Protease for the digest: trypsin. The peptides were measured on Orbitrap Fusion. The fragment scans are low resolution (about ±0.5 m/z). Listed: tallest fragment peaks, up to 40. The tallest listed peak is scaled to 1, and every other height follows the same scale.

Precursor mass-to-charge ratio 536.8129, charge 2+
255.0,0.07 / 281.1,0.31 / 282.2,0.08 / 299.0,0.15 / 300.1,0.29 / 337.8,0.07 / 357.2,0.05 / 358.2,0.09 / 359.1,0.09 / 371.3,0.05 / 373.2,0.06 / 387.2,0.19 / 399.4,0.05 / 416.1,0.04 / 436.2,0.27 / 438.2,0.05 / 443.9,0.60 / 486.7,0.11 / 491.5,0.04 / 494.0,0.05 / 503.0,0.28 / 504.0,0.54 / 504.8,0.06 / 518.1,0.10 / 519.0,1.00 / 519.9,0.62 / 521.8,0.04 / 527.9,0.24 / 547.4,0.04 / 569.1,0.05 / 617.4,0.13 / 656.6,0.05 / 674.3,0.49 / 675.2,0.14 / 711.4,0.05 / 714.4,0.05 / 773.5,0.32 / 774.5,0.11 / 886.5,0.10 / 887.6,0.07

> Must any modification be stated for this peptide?
No.

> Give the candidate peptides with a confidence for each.
SVLVGMKPGGK, 0.99

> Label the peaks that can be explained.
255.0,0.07 n/a / 281.1,0.31 n/a / 282.2,0.08 n/a / 299.0,0.15 n/a / 300.1,0.29 b(3) / 337.8,0.07 y(7)^2 / 357.2,0.05 n/a / 358.2,0.09 y(4) / 359.1,0.09 n/a / 371.3,0.05 a(4) / 373.2,0.06 n/a / 387.2,0.19 y(8)^2 / 399.4,0.05 b(4) / 416.1,0.04 n/a / 436.2,0.27 n/a / 438.2,0.05 b(5)-18 / 443.9,0.60 y(9)^2 / 486.7,0.11 n/a / 491.5,0.04 n/a / 494.0,0.05 n/a / 503.0,0.28 n/a / 504.0,0.54 n/a / 504.8,0.06 n/a / 518.1,0.10 n/a / 519.0,1.00 n/a / 519.9,0.62 n/a / 521.8,0.04 n/a / 527.9,0.24 p-18^2 / 547.4,0.04 n/a / 569.1,0.05 n/a / 617.4,0.13 y(6) / 656.6,0.05 n/a / 674.3,0.49 y(7) / 675.2,0.14 y(7) M+1 / 711.4,0.05 n/a / 714.4,0.05 n/a / 773.5,0.32 y(8) / 774.5,0.11 y(8) M+1 / 886.5,0.10 y(9) / 887.6,0.07 y(9) M+1

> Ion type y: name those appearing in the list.
y4, y6, y7, y8 and y9.